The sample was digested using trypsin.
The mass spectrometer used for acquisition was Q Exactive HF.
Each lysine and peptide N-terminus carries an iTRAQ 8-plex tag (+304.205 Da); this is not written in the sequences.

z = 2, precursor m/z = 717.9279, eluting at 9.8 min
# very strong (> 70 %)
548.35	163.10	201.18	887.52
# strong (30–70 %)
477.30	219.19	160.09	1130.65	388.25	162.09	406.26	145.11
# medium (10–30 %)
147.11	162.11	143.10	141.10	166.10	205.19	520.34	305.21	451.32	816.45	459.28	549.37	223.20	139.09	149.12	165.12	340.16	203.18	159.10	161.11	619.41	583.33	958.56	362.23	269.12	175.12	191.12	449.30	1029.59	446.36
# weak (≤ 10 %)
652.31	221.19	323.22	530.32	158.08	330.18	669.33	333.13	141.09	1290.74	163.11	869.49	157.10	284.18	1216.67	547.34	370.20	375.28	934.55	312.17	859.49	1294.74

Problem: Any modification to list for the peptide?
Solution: Negative.

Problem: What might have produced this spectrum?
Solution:
1. TAAPGNAPK: 99%

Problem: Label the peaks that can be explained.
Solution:
* 451.32 = y1+
* 619.41 = y3+
* 887.52 = y6+
* 958.56 = y7+
* 1029.59 = y8+
* 406.26 = b1+
* 477.30 = b2+
* 816.45 = b6+
* 459.28 = b2-H2O+
* 530.32 = b3-H2O+
* 449.30 = a2+
* 520.34 = a3+
* 269.12 = int(PGN)
* 340.16 = int(APGN)
* 305.21 = cleaved tag

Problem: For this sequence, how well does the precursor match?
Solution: Calculated m/z: 717.9299; error: -2.7 ppm.